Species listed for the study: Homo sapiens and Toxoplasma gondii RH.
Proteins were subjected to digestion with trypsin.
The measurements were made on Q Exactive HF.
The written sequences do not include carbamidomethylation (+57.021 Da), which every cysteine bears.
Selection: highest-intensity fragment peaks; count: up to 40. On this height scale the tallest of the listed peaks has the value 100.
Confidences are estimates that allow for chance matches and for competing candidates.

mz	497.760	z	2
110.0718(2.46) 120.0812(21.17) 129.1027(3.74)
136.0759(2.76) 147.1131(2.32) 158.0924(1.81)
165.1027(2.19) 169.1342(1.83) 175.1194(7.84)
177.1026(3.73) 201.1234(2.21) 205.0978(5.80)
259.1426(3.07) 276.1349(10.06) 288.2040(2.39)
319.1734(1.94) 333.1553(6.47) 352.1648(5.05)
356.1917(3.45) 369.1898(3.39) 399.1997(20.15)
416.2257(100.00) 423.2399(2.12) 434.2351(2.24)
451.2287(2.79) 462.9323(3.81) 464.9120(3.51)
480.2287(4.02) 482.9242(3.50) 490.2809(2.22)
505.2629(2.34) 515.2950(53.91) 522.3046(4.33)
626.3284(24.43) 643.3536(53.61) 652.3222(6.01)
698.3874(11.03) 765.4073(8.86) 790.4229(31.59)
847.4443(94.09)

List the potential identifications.
FGFQVPGSR
Chance of being right: 0.99
Competing matches: none in contention

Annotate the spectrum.
120.0812 imm. F | 158.0924 y1-NH3 | 175.1194 y1 | 177.1026 a2 | 205.0978 b2 | 276.1349 internal FQ | 319.1734 y3 | 333.1553 internal GFQ | 352.1648 b3 | 399.1997 y4-NH3 | 416.2257 y4 | 480.2287 b4 | 515.2950 y5 | 626.3284 y6-NH3 | 643.3536 y6 | 790.4229 y7 | 847.4443 y8